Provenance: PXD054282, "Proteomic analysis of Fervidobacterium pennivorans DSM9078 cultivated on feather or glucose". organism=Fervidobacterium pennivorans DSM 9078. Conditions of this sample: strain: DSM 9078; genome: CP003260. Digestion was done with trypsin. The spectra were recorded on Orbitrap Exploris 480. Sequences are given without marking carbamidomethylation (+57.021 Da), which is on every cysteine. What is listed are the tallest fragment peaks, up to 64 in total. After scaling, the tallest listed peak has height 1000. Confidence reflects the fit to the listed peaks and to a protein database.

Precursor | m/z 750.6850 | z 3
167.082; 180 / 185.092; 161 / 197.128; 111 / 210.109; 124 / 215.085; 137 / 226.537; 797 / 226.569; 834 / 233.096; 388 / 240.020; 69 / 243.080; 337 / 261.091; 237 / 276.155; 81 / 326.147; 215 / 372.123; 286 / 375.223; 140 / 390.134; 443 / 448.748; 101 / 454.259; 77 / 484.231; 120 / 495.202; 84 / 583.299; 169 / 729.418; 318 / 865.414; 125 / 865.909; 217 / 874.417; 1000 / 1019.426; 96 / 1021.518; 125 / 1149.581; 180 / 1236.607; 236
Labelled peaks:
276.16: y2
375.22: y3
729.42: y6
1021.52: y8
1149.58: y10
1236.61: y11
874.42: y16^2+
261.09: b2
390.13: b3
865.41: y16-18^2+
865.91: y16-17^2+
243.08: b2-18
372.12: b3-18
233.10: a2
326.15: internal PGGN
Candidates, best first:
* EMEIPGGNWSGAYEPEKVEK - 90%
PTMs: none; Elemental formula: C99H148N24O34S; Precursor neutral mass: 2249.033 Da